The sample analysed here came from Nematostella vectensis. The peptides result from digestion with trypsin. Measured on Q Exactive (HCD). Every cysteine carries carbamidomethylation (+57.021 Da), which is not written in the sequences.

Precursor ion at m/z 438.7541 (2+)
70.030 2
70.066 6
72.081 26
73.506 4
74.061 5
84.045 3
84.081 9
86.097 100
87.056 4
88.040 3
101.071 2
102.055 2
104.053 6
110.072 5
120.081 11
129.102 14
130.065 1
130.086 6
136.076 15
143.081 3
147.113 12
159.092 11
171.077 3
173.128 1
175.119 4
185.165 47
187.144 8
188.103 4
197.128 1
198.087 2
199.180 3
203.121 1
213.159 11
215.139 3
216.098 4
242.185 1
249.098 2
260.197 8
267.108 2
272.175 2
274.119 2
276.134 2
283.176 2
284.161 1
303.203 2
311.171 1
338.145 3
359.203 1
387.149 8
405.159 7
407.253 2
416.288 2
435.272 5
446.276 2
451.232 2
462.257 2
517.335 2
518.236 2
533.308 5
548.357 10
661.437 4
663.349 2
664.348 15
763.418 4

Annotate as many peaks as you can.
y1 +K 147.11; y2 +I 260.20; y3 +W 446.28; y4 +S 533.31; y5 +M 664.35; y6 +V 763.42; b2 +LV 213.16; y1-H2O 129.10; y1-NH3 130.09; y2-H2O 242.19; a2 185.17; SW internal 274.12; MSW-H2O internal 387.15; MSW internal 405.16; Imm-V 72.08; Imm-K-NH3 84.08; Imm-L/I 86.10; Imm-M 104.05; Imm-W 159.09

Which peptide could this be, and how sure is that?
LVMSWIK (confidence 99%)

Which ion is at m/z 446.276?
At m/z 446.276 the ion is y3, which denotes the last 3 residues (WIK), charge 1+.

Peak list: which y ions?
y1, y2, y3, y4, y5 and y6.

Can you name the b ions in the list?
b2.